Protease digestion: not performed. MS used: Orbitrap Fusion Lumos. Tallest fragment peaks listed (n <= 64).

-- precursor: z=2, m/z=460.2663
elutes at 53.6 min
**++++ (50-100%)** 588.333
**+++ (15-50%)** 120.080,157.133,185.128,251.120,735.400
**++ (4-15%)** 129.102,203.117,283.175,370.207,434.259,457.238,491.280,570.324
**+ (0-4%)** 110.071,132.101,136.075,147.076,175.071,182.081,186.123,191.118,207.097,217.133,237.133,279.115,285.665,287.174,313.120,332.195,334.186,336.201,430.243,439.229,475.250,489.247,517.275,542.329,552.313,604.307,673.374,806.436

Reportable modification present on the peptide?
Modifications to report: none.

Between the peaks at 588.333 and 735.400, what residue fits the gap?
The step is 147.067; phenylalanine (F) has residue mass 147.068 and matches it.

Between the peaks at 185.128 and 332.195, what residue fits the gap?
The distance between the peaks is 147.067, which fits the residue mass of phenylalanine (F), 147.068.

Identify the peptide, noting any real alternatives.
1) LAFPGKSSL: 0.99

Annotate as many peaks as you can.
132.101 y1 | 434.259 y4 | 491.280 y5 | 588.333 y6 | 735.400 y7 | 806.436 y8 | 185.128 b2 | 332.195 b3 | 570.324 y6-18 | 285.665 y6-18^2 | 157.133 a2 | 147.076 int SS-28 | 175.071 int SS | 186.123 int GK | 283.175 int PGK | 370.207 int PGKS | 430.243 int FPGK | 457.238 int PGKSS | 120.080 imm. F

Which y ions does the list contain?
y1, y4, y5, y6, y7 and y8.

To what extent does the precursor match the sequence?
Taking 460.2660 as the calculated m/z, the error equals +0.6 ppm.